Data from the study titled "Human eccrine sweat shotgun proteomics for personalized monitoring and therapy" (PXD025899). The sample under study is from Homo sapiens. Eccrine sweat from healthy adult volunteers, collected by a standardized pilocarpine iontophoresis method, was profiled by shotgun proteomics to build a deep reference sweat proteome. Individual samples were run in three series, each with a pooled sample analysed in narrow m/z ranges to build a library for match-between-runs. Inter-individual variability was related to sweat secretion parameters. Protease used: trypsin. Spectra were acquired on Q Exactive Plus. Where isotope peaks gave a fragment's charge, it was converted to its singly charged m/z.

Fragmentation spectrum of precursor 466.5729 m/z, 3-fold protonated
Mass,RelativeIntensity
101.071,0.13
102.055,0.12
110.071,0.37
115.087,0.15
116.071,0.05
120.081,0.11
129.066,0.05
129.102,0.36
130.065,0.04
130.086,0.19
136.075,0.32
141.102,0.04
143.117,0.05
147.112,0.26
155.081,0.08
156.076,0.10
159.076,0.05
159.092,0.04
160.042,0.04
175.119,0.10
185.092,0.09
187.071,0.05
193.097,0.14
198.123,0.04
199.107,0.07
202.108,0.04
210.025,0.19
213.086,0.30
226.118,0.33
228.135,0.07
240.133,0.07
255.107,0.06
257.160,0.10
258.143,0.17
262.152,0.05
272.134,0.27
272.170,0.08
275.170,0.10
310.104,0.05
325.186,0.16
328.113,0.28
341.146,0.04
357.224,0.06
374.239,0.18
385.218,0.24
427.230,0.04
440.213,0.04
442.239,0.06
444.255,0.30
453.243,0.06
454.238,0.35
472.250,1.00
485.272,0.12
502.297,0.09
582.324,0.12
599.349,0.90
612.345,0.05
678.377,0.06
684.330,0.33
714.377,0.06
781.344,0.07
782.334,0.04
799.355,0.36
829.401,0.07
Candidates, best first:
* RDLSPDDPQVQK (99%)
Modified residues: none
Chemical formula: C58H96N18O22
Calculated mass: 1396.6947 Da
Intensity explained: 73%
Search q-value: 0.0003
Protein: Cystatin-M (CST6, Q15828)
Location: 39-50
Species: Homo sapiens
Termini: one end was not made by the enzyme
Order not shown by the fragments: R1-D2
Ion assignments:
ion	m/z
y(1)	147.112
y(2)	275.170
y(3)	374.239
y(4)	502.297
y(5)	599.349
y(6)	714.377
y(7)	829.401
b(2)	272.134
b(3)	385.218
b(4)	472.250
b(6)	684.330
b(7)	799.355
y(1)-H2O	129.102
y(1)-NH3	130.086
y(2)-H2O	257.160
y(2)-NH3	258.143
y(4)-NH3	485.272
y(5)-NH3	582.324
b(2)-NH3	255.107
b(4)-H2O	454.238
b(7)-H2O	781.344
b(7)-NH3	782.334
a(3)	357.224
a(4)	444.255
int SP	185.092
int PQ-CO	198.123
int PD	213.086
int PQ	226.118
int QV	228.135
int PQV	325.186
int PDD	328.113
int DPQ	341.146
int DPQV	440.213
int PQVQ	453.243
Q immonium	101.071